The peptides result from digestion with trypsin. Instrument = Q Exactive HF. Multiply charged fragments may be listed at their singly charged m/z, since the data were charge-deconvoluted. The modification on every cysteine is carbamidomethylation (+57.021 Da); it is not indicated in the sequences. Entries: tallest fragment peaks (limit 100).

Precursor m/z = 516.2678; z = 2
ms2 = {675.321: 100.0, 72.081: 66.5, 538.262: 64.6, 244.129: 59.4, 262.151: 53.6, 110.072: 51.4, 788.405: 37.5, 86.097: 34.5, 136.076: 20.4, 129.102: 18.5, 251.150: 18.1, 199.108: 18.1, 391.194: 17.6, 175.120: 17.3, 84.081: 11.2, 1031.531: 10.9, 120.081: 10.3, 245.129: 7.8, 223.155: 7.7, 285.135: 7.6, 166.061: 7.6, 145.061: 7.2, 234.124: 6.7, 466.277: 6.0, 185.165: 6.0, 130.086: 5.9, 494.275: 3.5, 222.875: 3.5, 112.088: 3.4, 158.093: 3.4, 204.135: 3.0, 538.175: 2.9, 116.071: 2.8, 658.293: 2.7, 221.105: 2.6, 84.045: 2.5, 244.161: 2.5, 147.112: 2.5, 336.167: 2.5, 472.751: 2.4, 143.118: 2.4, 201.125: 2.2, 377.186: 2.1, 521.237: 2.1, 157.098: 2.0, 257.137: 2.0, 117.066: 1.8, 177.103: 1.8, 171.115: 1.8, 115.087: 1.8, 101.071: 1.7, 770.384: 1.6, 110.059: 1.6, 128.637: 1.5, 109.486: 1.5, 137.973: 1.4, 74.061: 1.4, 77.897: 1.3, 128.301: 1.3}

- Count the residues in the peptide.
  9 residues in total.

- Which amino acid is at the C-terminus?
  It is arginine (R).

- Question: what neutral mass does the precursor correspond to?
  1030.521 Da = 2 × (m/z − 1.00728).

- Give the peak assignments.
  175.120 y1+ +R, 262.151 y2+ +S, 391.194 y3+ +E, 538.262 y4+ +F, 675.321 y5+ +H, 788.405 y6+ +L, 472.751 y8++ +GV, 145.061 b2+ +SG, 244.129 b3+ +V, 494.275 b5+ +LH, 770.384 b7+ +FE, 158.093 y1-NH3+, 521.237 y4-NH3+, 658.293 y5-NH3+, 117.066 a2+, 466.277 a5+, 1031.531 p+, 129.102 internal-GV-CO, 157.098 internal-GV, 223.155 internal-LH-CO, 251.150 internal-LH, 257.137 internal-HF-CO, 285.135 internal-HF, 72.081 imm V, 84.045 imm E-H2O, 86.097 imm L/I, 110.072 imm H, 112.088 imm R-NH3, 120.081 imm F

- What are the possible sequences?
  SGVLHFESR [secure]

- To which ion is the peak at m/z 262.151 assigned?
  Identity of m/z 262.151: y2+ - the last 2 residues (SR), charge 1+.

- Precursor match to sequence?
  Computed m/z 516.2671, giving +1.4 ppm error.

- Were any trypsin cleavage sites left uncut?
  The peptide contains none.

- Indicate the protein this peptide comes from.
  6-phosphogluconate dehydrogenase, decarboxylating (VDGE_04413, A0A444S3I9), residues 330 to 338 (not unique: other genes encoding it, 1).